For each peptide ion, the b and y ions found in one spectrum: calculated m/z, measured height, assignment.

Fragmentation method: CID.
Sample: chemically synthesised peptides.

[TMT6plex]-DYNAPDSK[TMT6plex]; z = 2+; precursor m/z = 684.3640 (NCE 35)
345.197 16% <b1>
376.276 5% <y1>
463.308 100% <y2>
508.260 10% <b2>
578.335 3% <y3>
622.303 34% <b3>
693.341 24% <b4>
746.425 12% <y5>
790.393 1% <b5>
860.468 10% <y6>
905.420 92% <b6>
992.452 3% <b7>
1023.531 18% <y7>

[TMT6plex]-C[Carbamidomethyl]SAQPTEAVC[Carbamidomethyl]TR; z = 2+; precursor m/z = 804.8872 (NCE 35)
276.167 2% <y2>
390.201 20% <b1>
436.197 4% <y3>
477.233 16% <b2>
535.266 4% <y4>
548.270 25% <b3>
566.774 2% <y10²⁺>
606.303 41% <y5>
676.329 97% <b4>
735.345 4% <y6>
773.381 26% <b5>
836.393 4% <y7>
874.429 7% <b6>
933.446 100% <y8>
1003.472 26% <b7>
1061.504 14% <y9>
1074.509 17% <b8>
1132.542 18% <y10>
1173.577 17% <b9>
1219.574 31% <y11>
1333.608 4% <b10>
1434.656 5% <b11>

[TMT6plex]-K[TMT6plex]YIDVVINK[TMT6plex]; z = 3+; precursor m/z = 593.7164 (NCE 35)
294.218 3% <b1²⁺>
375.749 7% <b2²⁺>
376.276 14% <y1>
432.291 12% <b3²⁺>
489.805 100% <b4²⁺>
490.319 80% <y2>
515.329 1% <y7²⁺>
539.339 55% <b5²⁺>
587.428 16% <b1>
588.873 8% <b6²⁺>
603.403 27% <y3>
645.415 26% <b7²⁺>
702.471 26% <y4>
750.491 1% <b2>
801.540 29% <y5>
916.567 7% <y6>
978.602 2% <b4>
1029.651 3% <y7>
1077.671 2% <b5>
1176.739 2% <b6>

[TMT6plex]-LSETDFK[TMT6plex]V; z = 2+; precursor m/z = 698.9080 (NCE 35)
343.254 16% <b1>
430.286 5% <b2>
475.344 9% <y2>
559.329 15% <b3>
622.413 100% <y3>
640.369 49% <b7²⁺>
660.377 7% <b4>
737.440 6% <y4>
775.404 100% <b5>
838.487 15% <y5>
922.472 6% <b6>
967.530 9% <y6>
1054.562 35% <y7>

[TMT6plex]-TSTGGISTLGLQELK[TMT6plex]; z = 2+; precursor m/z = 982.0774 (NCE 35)
331.218 6% <b1>
376.276 26% <y1>
418.250 7% <b2>
489.360 31% <y2>
519.298 9% <b3>
576.319 10% <b4>
618.402 20% <y3>
633.341 36% <b5>
746.461 65% <y4>
816.972 1% <y14²⁺>
833.457 24% <b7>
859.545 14% <y5>
916.567 100% <y6>
934.504 21% <b8>
1029.651 49% <y7>
1047.588 33% <b9>
1104.610 28% <b10>
1130.698 27% <y8>
1217.694 100% <b11>
1330.814 9% <y10>
1345.752 21% <b12>
1387.836 13% <y11>
1444.857 27% <y12>
1474.795 36% <b13>
1545.905 12% <y13>
1587.879 25% <b14>
1632.937 20% <y14>